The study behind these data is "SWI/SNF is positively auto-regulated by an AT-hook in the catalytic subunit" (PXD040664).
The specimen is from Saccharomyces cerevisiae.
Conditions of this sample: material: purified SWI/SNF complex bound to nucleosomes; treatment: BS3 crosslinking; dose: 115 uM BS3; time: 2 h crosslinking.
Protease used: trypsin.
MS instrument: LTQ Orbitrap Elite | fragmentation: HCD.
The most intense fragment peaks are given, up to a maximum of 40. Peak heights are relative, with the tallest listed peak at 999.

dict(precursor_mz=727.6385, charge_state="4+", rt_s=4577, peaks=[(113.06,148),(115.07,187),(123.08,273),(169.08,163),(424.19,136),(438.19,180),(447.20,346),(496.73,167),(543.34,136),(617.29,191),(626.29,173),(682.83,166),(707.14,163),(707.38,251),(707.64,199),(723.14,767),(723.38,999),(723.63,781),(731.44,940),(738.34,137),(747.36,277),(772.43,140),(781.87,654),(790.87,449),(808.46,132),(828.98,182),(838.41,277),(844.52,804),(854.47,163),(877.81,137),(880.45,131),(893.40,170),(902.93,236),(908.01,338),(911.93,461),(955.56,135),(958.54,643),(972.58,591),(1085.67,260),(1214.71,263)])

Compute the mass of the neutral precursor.
2906.525 Da, obtained as 4 × (m/z − 1.00728).

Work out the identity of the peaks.
731.44 y6; 844.52 y7; 972.58 y8; 1085.67 y9; 543.34 y9++; 1214.71 y10; 772.43 y13++; 828.98 y14++; 908.01 y16++; 958.54 y17++; 808.46 y22+++; 877.81 y24+++; 893.40 b8; 447.20 b8++; 496.73 b9++; 626.29 b12++; 682.83 b13++; 747.36 b14++; 790.87 b15++; 911.93 b17++; 955.56 y8-NH3; 438.19 b8-H2O++; 617.29 b12-H2O++; 738.34 b14-H2O++; 781.87 b15-H2O++; 838.41 b16-H2O++; 902.93 b17-H2O++; 723.14 precursor-H2O++++; 723.38 precursor-NH3++++; 723.63 precursor-NH3++++ M+1

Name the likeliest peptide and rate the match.
EM[Oxidation]AHLGTHVTSAIESIELQISDLLKR - 98%

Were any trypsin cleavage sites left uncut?
1 left uncut: after K25.

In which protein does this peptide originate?
Transcription factor PDR1 (PDR1, P12383), residues 181 to 206.

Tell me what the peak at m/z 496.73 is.
You are looking at b9++ at m/z 496.73, which corresponds to the first 9 residues (EMAHLGTHV), charge 2+.